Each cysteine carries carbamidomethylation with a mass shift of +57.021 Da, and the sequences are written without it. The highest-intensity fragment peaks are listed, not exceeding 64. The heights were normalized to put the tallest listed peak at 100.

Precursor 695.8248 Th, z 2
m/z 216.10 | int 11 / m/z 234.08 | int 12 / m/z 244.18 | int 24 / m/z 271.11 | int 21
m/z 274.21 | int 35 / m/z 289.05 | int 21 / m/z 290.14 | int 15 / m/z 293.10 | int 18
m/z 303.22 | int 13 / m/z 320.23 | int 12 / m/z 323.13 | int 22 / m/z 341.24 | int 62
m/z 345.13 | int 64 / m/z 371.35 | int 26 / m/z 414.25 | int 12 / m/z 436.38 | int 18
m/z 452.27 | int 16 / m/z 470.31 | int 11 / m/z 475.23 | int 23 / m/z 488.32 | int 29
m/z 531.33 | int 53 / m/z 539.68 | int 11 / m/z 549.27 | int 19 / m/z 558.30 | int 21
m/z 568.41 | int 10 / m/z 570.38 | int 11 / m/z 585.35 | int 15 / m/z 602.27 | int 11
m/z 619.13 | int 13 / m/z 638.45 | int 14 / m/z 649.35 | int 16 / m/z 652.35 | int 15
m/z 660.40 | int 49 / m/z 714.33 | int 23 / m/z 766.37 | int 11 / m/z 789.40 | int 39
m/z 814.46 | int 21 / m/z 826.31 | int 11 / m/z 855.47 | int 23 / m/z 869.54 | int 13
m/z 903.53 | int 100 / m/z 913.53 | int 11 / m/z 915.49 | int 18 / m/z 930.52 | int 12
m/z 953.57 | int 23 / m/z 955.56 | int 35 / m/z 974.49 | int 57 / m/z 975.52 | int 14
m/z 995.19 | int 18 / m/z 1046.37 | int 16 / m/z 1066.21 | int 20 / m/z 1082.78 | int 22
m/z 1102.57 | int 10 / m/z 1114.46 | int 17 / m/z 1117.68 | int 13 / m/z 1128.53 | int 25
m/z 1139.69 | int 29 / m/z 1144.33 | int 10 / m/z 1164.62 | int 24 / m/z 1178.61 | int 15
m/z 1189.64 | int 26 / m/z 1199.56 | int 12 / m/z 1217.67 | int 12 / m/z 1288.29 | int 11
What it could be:
1) SNSQANEEWAVR - 0.99
Molecular formula: C57H87N19O22 | Explained intensity: 44% | Backbone bonds with an ion: 10 of 11 | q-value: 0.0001 | Neutral mass: 1389.635 Da | Order not shown by the fragments: V11-R12
Identified fragments: y7 (903.53); y3 (345.13); y8 (974.49); y4 (531.33); y5 (660.40); y6 (789.40); y2 (274.21); b5 (488.32); y10 (1189.64); b7-NH3 (714.33); b3-H2O (271.11); b3 (289.05); b9 (1046.37); y7++ (452.27); y11++ (652.35); y8 M+1 (975.52); b11-NH3 (1199.56); b6 (602.27); b5-H2O (470.31); y9 (1102.57)

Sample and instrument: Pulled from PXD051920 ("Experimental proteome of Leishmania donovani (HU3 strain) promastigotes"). The sample originates from Leishmania donovani. Experimental condition: strain: HU3; material: promastigote cells; time: mid-logarithmic growth phase; medium: RPMI with 10% fetal bovine serum and hemin. The protein sample was treated with trypsin for digestion. Acquisition was done on LTQ Orbitrap Velos. The fragment scans are low resolution (about ±0.5 m/z).